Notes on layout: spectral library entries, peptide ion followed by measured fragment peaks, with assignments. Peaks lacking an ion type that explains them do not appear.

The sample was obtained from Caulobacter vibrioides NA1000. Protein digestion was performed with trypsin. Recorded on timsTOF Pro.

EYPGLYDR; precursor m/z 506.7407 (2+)
265.116 (1699) <a2+>
293.114 (106) <b2+>
392.181 (161) <internal LYD>
429.179 (235) <b4-H2O+>
431.229 (191) <internal YPGL>
453.212 (523) <y3+>
566.293 (934) <y4+>
623.315 (5376) <y5+>
702.347 (537) <y6-H2O+>
720.366 (10000) <y6+>
883.433 (417) <y7+>
Probability correct: 0.99

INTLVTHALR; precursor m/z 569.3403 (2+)
228.131 (327) <b2+>
312.156 (359) <b3-NH3+>
314.207 (515) <internal TLV>
329.179 (2642) <b3+>
359.241 (562) <y3+>
405.254 (796) <y7++>
424.253 (654) <b4-H2O+>
496.294 (2347) <y4+>
503.800 (359) <y9-H2O++>
597.345 (7075) <y5+>
679.392 (483) <y6-NH3+>
696.415 (10000) <y6+>
761.445 (267) <b7-H2O+>
809.500 (2158) <y7+>
850.475 (345) <b8+>
892.525 (626) <y8-H2O+>
910.546 (2939) <y8+>
1006.573 (1412) <y9-H2O+>
1007.564 (322) <y9-NH3+>
1024.587 (4529) <y9+>
1137.674 (2190) <prec+>
Probability correct: 0.99

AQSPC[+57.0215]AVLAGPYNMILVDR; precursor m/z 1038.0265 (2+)
389.214 (231) <y3+>
502.301 (536) <y4+>
598.231 (161) <b6-NH3+>
612.313 (396) <internal PC[+57.0215]AVLA>
686.332 (175) <a7+>
697.310 (361) <b7-NH3+>
714.328 (1324) <b7+>
827.413 (1331) <b8+>
898.448 (1401) <b9+>
937.456 (599) <b10-H2O+>
955.464 (182) <b10+>
1023.528 (245) <y8+>
1177.593 (602) <y10+>
1197.571 (154) <b12-H2O+>
1248.665 (266) <y11+>
1361.718 (161) <y12+>
1788.910 (2010) <y16+>
1875.920 (858) <y17+>
2075.037 (10000) <prec+>
Probability correct: 0.99

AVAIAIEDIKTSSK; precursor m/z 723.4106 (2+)
242.150 (754) <b3+>
256.164 (307) <internal AIA>
355.234 (1917) <b4+>
398.275 (695) <a5+>
404.215 (235) <y4-H2O+>
422.226 (892) <y4+>
426.269 (1208) <b5+>
510.782 (388) <y9++>
539.348 (257) <b6+>
546.298 (526) <y10++>
550.318 (948) <y5+>
598.339 (190) <b12-NH3++>
663.401 (462) <y6+>
760.419 (144) <y7-H2O+>
778.428 (938) <y7+>
783.426 (321) <b8+>
907.470 (2993) <y8+>
1020.558 (3196) <y9+>
1074.585 (315) <y10-NH3+>
1091.600 (965) <y10+>
1204.678 (2421) <y11+>
1275.720 (2400) <y12+>
1445.819 (10000) <prec+>
Probability correct: 0.99

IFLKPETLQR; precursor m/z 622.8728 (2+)
242.186 (403) <internal LK>
261.158 (1107) <b2+>
372.207 (514) <y6++>
374.243 (1027) <b3+>
389.252 (135) <internal FLK>
399.231 (130) <y3-NH3+>
436.258 (567) <y7++>
441.232 (159) <internal PETL>
517.309 (138) <y4+>
566.330 (376) <y9++>
726.384 (117) <y6-NH3+>
743.402 (7749) <y6+>
871.501 (1035) <y7+>
984.585 (2018) <y8+>
1244.736 (10000) <prec+>
Probability correct: 0.99